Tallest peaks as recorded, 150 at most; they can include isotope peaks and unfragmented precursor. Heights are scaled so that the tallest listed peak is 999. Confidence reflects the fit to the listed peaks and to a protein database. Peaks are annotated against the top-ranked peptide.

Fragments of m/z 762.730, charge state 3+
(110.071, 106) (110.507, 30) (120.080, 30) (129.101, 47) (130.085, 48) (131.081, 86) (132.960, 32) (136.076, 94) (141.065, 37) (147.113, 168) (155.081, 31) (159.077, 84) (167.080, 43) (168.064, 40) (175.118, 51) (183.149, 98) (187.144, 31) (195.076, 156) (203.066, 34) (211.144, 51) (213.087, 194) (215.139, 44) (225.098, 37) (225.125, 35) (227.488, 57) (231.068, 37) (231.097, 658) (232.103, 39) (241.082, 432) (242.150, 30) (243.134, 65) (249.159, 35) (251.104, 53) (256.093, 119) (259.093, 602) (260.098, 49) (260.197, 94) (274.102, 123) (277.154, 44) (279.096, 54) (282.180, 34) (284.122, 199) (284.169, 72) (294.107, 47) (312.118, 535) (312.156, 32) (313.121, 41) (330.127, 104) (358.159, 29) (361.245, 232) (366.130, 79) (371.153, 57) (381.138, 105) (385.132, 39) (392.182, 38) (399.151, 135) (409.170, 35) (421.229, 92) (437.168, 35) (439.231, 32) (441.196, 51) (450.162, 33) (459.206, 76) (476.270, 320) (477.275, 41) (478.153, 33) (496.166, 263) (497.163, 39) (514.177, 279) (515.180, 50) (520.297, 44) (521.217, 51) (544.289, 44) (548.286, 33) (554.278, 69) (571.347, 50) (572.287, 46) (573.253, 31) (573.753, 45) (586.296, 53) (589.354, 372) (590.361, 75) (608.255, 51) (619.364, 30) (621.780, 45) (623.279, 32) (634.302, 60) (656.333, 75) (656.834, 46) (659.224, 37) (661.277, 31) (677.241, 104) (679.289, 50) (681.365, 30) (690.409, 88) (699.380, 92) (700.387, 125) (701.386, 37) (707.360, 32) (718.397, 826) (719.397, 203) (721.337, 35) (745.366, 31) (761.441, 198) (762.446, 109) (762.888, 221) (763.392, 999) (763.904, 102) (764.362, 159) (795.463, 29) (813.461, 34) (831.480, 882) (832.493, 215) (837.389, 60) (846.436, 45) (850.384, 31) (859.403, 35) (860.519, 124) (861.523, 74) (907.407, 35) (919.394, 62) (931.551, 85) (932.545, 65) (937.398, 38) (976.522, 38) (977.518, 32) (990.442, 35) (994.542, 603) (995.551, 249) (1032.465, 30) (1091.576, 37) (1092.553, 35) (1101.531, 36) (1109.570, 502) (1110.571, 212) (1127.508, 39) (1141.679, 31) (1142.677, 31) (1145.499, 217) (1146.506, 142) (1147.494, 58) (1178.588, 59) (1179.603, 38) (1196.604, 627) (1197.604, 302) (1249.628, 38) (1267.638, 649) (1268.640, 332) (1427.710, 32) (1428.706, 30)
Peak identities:
147.113,y1 +K
284.169,y2 +H
421.229,y3 +H
520.297,y4 +V
619.364,y5 +V
690.409,y6 +A
860.519,y8 +VA
931.551,y9 +A
1141.679,y11 +PL
571.347,y11(2+)
225.098,b2 +HS
439.231,b4 +IT
586.296,b5 +F
699.380,b6 +L
859.403,b7 +C[Carbamidomethyl]
1145.499,b11
573.253,b11(2+)
621.780,b12(2+) +P
129.101,y1-H2O
130.085,y1-NH3
681.365,b6-H2O
1127.508,b11-H2O
110.071,imm. H
120.080,imm. F
861.523,y8+i
1142.677,y11+i
1146.506,b11+i
Likeliest peptide: HSITFLC[Carbamidomethyl]GDGGPLAVAAVVHHK
Confidence: 0.90
Alternative assignments: none in contention
Mods: carbamidomethylation on C7; Chemical formula: C102H160N30O28S; Explained intensity: 10%; Bonds covered: 15 of 21; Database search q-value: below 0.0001; From protein: Glutathione S-transferase LANCL1 (LANCL1, F1MVX2); Taxon: Bos taurus; Measured neutral mass: 2285.168 Da

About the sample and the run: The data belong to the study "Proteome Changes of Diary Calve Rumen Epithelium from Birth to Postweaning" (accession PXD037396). Sampled organism(s): Bos taurus. Conditions of this sample: strain: Holstein; material: rumen epithelium. Protease: trypsin. Instrument: Q Exactive HF (fragmentation by HCD).